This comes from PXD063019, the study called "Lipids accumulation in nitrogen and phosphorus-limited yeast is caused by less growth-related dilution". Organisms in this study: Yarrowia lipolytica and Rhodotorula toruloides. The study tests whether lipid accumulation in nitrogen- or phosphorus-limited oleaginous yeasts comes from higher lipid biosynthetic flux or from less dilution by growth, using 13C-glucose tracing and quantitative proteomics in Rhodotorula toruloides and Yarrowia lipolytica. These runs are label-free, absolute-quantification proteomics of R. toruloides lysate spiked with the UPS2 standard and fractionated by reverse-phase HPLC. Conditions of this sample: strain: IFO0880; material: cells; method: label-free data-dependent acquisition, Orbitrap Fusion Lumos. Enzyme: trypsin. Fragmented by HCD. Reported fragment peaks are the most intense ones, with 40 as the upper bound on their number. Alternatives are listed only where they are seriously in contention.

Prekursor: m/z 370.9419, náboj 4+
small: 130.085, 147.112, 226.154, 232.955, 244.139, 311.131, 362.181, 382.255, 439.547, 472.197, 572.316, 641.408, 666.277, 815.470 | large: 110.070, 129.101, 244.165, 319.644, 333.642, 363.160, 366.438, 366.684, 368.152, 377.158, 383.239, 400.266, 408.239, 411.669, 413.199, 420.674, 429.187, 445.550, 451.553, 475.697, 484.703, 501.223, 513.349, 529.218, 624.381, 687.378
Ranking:
  RSC[Nethylmaleimide]GHSSQLRPK [0.99]
Modified residues: N-ethylmaleimide on C3
Molecular formula: C60H101N23O19S
Precursor error: +1.4 ppm
Observed mass: 1479.738 Da
Fragment assignments: imm. H (110.070), y1-H2O+ (129.101), y1-NH3+ (130.085), y1+ (147.112), y2-H2O+ (226.154), b2+ (244.139), y2+ (244.165), b5++ (333.642), parent-H2O++++ (366.438), parent-NH3++++ (366.684), b6-H2O++ (368.152), b6++ (377.158), y3-H2O+ (382.255), y3-NH3+ (383.239), y3+ (400.266), y7++ (408.239), b7-H2O++ (411.669), b10+++ (413.199), b7++ (420.674), b11+++ (445.550), b3+ (472.197), b8-H2O++ (475.697), b8++ (484.703), a4+ (501.223), y4+ (513.349), b4+ (529.218), y5-NH3+ (624.381), y5+ (641.408), b5+ (666.277), y7+ (815.470)